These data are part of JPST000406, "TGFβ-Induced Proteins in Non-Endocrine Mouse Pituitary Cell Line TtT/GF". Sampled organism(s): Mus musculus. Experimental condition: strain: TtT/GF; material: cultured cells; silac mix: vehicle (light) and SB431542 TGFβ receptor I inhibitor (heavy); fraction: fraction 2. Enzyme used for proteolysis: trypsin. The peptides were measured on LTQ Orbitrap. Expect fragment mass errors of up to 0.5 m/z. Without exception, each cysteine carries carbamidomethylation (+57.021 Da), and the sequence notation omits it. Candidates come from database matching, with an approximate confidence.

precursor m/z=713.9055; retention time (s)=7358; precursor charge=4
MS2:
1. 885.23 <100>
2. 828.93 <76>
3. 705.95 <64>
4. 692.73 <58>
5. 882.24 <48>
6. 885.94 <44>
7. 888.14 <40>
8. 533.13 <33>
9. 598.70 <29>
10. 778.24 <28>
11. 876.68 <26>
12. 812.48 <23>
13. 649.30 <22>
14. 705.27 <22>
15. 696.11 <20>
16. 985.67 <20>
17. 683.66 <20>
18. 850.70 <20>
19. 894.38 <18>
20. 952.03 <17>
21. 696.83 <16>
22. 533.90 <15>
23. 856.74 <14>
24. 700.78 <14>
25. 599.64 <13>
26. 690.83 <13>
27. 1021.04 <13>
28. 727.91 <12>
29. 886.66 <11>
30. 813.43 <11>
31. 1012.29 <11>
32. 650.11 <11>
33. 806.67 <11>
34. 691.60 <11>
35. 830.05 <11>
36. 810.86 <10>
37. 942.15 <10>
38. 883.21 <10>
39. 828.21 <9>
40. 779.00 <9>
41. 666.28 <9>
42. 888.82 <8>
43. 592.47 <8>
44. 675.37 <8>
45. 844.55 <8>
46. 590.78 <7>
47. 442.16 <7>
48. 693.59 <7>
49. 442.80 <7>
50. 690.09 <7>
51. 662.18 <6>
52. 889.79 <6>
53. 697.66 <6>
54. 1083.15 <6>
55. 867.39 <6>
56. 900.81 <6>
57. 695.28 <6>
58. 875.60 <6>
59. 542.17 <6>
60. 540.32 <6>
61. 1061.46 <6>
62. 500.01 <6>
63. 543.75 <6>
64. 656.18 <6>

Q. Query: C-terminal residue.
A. Lysine, written K.

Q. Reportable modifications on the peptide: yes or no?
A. Yes, it has a heavy SILAC label on K25 and a heavy SILAC label on K28.

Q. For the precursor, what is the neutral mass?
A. From (m/z − 1.00728) × 4 we get 2851.593 Da.

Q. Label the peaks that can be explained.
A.
885.23	b(19)²⁺
828.93	y(15)²⁺
692.73	y(12)²⁺
885.94	y(16)²⁺
812.48	b(9)
649.30	b(14)²⁺
985.67	y(8) or y(18)²⁺
894.38	y(26)³⁺
856.74	y(25)³⁺
1021.04	y(19)²⁺
813.43	b(9) M+1
942.15	y(17)²⁺
592.47	y(10)²⁺
867.39	y(7)-NH3
695.28	b(8)-H2O
656.18	b(7)

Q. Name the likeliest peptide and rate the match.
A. {"TALLDAAGVASLLTTAEAVVTEIPK[+6.0201]EEK[+6.0201]": "confident"}

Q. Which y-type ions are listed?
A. y10, y12, y15, y16, y17, y19, y25 and y26.

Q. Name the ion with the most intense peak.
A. m/z 885.23 is labelled b(19)²⁺, which refers to the first 19 residues (TALLDAAGVASLLTTAEAV), charge 2+.